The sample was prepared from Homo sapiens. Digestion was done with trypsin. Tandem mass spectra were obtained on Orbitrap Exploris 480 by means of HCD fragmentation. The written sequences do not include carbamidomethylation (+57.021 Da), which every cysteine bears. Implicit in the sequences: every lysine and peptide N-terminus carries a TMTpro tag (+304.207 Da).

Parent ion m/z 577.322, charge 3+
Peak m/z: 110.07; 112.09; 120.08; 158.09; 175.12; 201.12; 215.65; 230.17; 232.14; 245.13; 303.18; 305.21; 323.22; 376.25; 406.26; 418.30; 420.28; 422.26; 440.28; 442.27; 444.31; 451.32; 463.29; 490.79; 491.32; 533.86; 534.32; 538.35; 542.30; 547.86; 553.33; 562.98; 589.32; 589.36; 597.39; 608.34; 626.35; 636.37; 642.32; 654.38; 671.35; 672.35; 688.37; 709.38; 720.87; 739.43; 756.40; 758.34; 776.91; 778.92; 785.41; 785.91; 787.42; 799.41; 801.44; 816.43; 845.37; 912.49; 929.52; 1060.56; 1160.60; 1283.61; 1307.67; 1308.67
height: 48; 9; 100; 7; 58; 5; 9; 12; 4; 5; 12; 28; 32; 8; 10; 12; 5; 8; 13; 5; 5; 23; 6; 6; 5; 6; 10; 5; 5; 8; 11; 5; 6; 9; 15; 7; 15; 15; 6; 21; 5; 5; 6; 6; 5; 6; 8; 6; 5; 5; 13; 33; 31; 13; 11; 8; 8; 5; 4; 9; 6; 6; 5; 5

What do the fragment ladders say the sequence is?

Taking the precursor at m/z 577.322 with its charge of 3+, we get a neutral mass of 1728.944 Da.

y series, read from the C-terminus, starting from water plus a proton (19.018):
y1 175.12: +156.10 = R
y(n) 688.37: +513.25 = a gap (residues unknown)
y(n) 816.43: +128.06 = Q
y(n) 929.52: +113.09 = L/I
Interval from the last y ion to the full peptide (MH+): 800.43 = a gap (residues unknown)

Starting from a proton (1.007), the b series reads from the N-terminus:
b1 406.26: +405.25 = T with the terminal +304.21
b2 553.33: +147.07 = F
b3 654.38: +101.05 = T
b4 801.44: +147.06 = F

Result: TFTFLQ(513.25 Da)R, incomplete where a mass is shown. Each L may be isoleucine.

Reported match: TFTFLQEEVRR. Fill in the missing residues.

Gap 513.25 -> EEVR (513.255)
The peptide's calculated mass is 1728.948 Da.

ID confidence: confident
Peak labels: {"immonium R-NH3": 112.09, "immonium F": 120.08, "y1-NH3+": 158.09, "y1+": 175.12, "y3++": 215.65, "cleaved tag": 305.21, "b1+": 406.26, "y4-NH3+": 542.30, "b2+": 553.33, "y9++": 589.32, "b3-H2O+": 636.37, "b3+": 654.38, "y5-NH3+": 671.35, "y5+": 688.37, "y6-NH3+": 799.41, "b4+": 801.44, "y6+": 816.43, "y7-NH3+": 912.49, "y7+": 929.52, "y9-NH3+": 1160.60, "y10-NH3+": 1307.67, "y10-NH3+ M+1": 1308.67}